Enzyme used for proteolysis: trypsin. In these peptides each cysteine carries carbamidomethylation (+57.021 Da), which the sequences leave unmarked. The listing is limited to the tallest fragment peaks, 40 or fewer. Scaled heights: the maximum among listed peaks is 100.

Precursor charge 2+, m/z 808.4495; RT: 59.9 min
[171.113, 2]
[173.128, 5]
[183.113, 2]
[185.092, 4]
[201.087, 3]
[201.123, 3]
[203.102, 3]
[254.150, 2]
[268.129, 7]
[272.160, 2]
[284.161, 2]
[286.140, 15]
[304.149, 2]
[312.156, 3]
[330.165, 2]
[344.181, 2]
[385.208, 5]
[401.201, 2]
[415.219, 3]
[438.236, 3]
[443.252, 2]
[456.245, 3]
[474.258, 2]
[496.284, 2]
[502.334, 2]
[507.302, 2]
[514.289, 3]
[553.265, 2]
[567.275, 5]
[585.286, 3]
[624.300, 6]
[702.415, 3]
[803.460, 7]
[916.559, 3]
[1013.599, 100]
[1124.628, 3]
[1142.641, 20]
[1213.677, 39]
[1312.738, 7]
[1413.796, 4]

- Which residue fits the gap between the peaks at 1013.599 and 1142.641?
  The separation is 129.042, consistent with glutamate (E) at residue mass 129.043.

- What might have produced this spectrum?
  {"TTTVAEPITAETILR": "firm"}

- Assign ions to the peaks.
  int. VA 171.113
int. TV-28 173.128
int. TV-18 183.113
b2-18 185.092
int. AE 201.087
int. TV 201.123
b2 203.102
int. TVA-18 254.150
int. TVA 272.160
b3-18 286.140
b3 304.149
int. ETI 344.181
b4-18 385.208
int. TVAE 401.201
int. ITAE 415.219
b5-18 456.245
b5 474.258
y4 502.334
y9^2 507.302
b6-18 585.286
y6 702.415
y7 803.460
y9 1013.599
y10-18 1124.628
y10 1142.641
y11 1213.677
y12 1312.738
y13 1413.796

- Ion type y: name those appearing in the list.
  y4, y6, y7, y9, y10, y11, y12 and y13.

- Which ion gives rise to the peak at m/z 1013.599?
  At m/z 1013.599: y9, corresponding to the last 9 residues (PITAETILR), charge 1+.

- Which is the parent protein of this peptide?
  isopentenyl-diphosphate Delta-isomerase (SMACR_04800, A0A8S9A3L4), residues 6 to 20.

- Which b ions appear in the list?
  b2, b3 and b5.